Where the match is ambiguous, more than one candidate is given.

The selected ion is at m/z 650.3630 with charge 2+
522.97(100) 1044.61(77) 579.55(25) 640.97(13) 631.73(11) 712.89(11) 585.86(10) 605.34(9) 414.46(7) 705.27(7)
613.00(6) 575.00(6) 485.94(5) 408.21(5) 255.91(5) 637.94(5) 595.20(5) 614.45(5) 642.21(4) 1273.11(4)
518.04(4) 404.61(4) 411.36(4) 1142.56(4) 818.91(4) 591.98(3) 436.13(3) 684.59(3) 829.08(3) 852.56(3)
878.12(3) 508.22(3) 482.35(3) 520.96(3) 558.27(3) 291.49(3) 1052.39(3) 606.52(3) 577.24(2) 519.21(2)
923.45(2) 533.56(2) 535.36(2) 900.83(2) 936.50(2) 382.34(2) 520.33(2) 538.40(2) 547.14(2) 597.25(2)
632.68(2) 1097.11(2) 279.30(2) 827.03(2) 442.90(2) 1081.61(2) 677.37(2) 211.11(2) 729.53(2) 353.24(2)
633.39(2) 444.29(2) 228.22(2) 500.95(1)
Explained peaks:
| m/z | ion |
|---|---|
| 1044.61 | y9+ |
| 522.97 | y9++ |
| 579.55 | y10++ |
| 255.91 | b3+ |
| 482.35 | b5+ |
| 595.20 | b6+ |
| 1052.39 | b10+ |
| 640.97 | prec-H2O++ |
Putative IDs:
  AAIPELQESITK (0.99)
PTMs: none | Molecular formula: C57H98N14O20 | Measured neutral mass: 1298.711 Da | Residues the ladder does not order: P4-E5, Q7-I10, T11-K12

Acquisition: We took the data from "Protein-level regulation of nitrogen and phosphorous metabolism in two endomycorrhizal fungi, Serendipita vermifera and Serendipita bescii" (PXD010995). The sample was sourced from Serendipita vermifera MAFF 305830. Conditions of this sample: method: 2D LC-MS/MS, LTQ Orbitrap. The enzyme used for digestion was trypsin. The fragment scans are low resolution (about ±0.5 m/z).